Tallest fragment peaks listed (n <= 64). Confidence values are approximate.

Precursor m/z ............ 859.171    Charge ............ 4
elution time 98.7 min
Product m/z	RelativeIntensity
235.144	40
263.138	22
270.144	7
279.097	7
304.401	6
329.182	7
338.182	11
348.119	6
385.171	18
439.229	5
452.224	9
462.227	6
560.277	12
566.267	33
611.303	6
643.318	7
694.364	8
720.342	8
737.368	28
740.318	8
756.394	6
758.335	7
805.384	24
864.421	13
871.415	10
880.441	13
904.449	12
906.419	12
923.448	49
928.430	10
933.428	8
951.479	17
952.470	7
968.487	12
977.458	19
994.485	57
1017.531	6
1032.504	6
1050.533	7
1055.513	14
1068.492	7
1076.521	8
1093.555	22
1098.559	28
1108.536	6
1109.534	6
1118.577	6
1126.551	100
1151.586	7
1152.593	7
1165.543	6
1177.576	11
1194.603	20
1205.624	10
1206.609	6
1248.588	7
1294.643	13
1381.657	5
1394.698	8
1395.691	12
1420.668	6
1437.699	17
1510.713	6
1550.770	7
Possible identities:
  YVLTGRYDSAPATDGSGTALGWTVAWK(+43.01)NNYR	highly likely
Modified residues: carbamylation on K27; Theoretical neutral mass: 3432.6487 Da; Observed mass: 3432.655 Da; Order not shown by the fragments: Y1-V2, L3-D8, P11-A12, G15-L20, G21-W22, Y30-R31
Peak assignments: 235.144 = a2, 263.138 = b2, 270.144 = int(PAT), 279.097 = int(YD), 338.182 = y2, 385.171 = int(PATD), 452.224 = y3, 462.227 = y6^2, 566.267 = y4, 720.342 = y5-NH3, 737.368 = y5, 906.419 = y6-NH3, 923.448 = y6, 933.428 = b19-H2O^2, 968.487 = b8, 977.458 = y7-NH3, 994.485 = y7, 1055.513 = b9, 1076.521 = y8-NH3, 1093.555 = y8, 1098.559 = a10, 1108.536 = b10-H2O, 1109.534 = b10-NH3, 1126.551 = b10, 1177.576 = y9-NH3, 1194.603 = y9, 1294.643 = b12, 1395.691 = b13, 1420.668 = y11-NH3, 1437.699 = y11, 1510.713 = b14

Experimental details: The material is from Homo sapiens. Experimental condition: strain: SH-SY5Y; material: cells; genotype: stably expressing Tau minigene; treatment: GAPDH mRNA probe pull-down (control); extract: RNA antisense purification after UV crosslinking. Proteolytic enzyme: trypsin. Instrument: Q Exactive HF, HCD.